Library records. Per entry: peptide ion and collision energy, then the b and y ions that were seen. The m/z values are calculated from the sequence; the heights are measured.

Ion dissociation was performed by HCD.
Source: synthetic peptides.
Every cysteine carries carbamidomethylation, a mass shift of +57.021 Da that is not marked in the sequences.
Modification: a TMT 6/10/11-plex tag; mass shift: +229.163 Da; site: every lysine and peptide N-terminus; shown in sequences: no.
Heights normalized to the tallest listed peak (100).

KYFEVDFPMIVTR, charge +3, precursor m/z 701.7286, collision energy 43
```
175.1190 (I=65) <y1>;
276.1666 (I=8) <y2>;
294.2177 (I=22) <b1^2>;
375.2350 (I=12) <y3>;
375.7494 (I=16) <b2^2>;
449.2836 (I=11) <b3^2>;
488.3191 (I=11) <y4>;
513.8049 (I=33) <b4^2>;
563.3391 (I=11) <b5^2>;
587.4281 (I=11) <b1>;
619.3596 (I=13) <y5>;
620.8525 (I=100) <b6^2>;
694.3867 (I=31) <b7^2>;
716.4124 (I=28) <y6>;
742.9131 (I=11) <b8^2>;
863.4808 (I=47) <y7>;
978.5077 (I=9) <y8>;
1026.6024 (I=6) <b4>;
1077.5762 (I=7) <y9>;
1240.6978 (I=11) <b6>
```

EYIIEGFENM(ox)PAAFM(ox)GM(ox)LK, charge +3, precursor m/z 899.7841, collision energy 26
```
359.2128 (I=6) <b1>;
376.2757 (I=25) <y1>;
489.3598 (I=18) <y2>;
494.2639 (I=13) <y6^2>;
529.7824 (I=7) <y7^2>;
613.8274 (I=100) <y9^2>;
635.3602 (I=13) <b3>;
636.3952 (I=4) <y3>;
687.3451 (I=12) <y10^2>;
693.4167 (I=30) <y4>;
748.4443 (I=34) <b4>;
840.4521 (I=28) <y5>;
877.4869 (I=27) <b5>;
934.5083 (I=18) <b6>;
987.5205 (I=39) <y6>;
1058.5576 (I=19) <y7>;
1081.5768 (I=16) <b7>;
1210.6193 (I=18) <b8>;
1226.6475 (I=42) <y9>;
1324.6622 (I=12) <b9>;
1471.6976 (I=16) <b10>
```

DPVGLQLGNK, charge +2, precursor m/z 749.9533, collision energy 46
```
345.1971 (I=100) <b1>;
376.2757 (I=15) <y1>;
442.2499 (I=18) <b2>;
490.3187 (I=8) <y2>;
541.3184 (I=13) <b3>;
547.3401 (I=18) <y3>;
598.3398 (I=26) <b4>;
660.4242 (I=10) <y4>;
711.4238 (I=9) <b5>;
788.4828 (I=3) <y5>;
839.4824 (I=6) <b6>;
958.5883 (I=3) <y7>;
1154.7095 (I=1) <y9>
```

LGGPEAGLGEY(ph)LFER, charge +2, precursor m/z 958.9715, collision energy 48
```
175.1190 (I=100) <y1>;
304.1616 (I=17) <y2>;
343.2543 (I=52) <b1>;
400.2757 (I=39) <b2>;
451.2299 (I=11) <y3>;
457.2972 (I=40) <b3>;
554.3500 (I=4) <b4>;
564.3140 (I=9) <y4>;
683.3926 (I=39) <b5>;
754.4297 (I=16) <b6>;
807.3437 (I=4) <y5>;
811.4511 (I=41) <b7>;
924.5352 (I=7) <b8>;
981.5566 (I=10) <b9>;
993.4077 (I=4) <y7>;
1110.5992 (I=9) <b10>
```

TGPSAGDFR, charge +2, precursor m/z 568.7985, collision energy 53
```
175.1190 (I=94) <y1>;
283.1401 (I=1) <y5^2>;
322.1874 (I=100) <y2>;
331.2179 (I=26) <b1>;
388.2393 (I=32) <b2>;
437.2143 (I=2) <y3>;
485.2921 (I=2) <b3>;
494.2358 (I=3) <y4>;
565.2729 (I=3) <y5>;
572.3242 (I=15) <b4>;
643.3613 (I=3) <b5>;
652.3049 (I=3) <y6>;
700.3827 (I=3) <b6>;
749.3577 (I=2) <y7>;
806.3792 (I=2) <y8>;
815.4097 (I=4) <b7>
```

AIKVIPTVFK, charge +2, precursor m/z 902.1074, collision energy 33
```
301.2073 (I=17) <b1>;
376.2757 (I=42) <y1>;
414.2914 (I=18) <b2>;
492.3545 (I=6) <b5^2>;
523.3442 (I=27) <y2>;
591.4047 (I=4) <b7^2>;
622.4125 (I=8) <y3>;
640.9390 (I=9) <b8^2>;
695.4653 (I=13) <y8^2>;
714.4731 (I=5) <b9^2>;
723.4603 (I=5) <y4>;
752.0074 (I=25) <y9^2>;
771.5493 (I=40) <b3>;
820.5130 (I=100) <y5>;
870.6177 (I=50) <b4>;
933.5970 (I=34) <y6>;
983.7018 (I=70) <b5>;
1032.6655 (I=19) <y7>;
1181.8022 (I=8) <b7>;
1280.8706 (I=13) <b8>;
1389.9233 (I=10) <y8>;
1427.9391 (I=7) <b9>;
1503.0074 (I=4) <y9>
```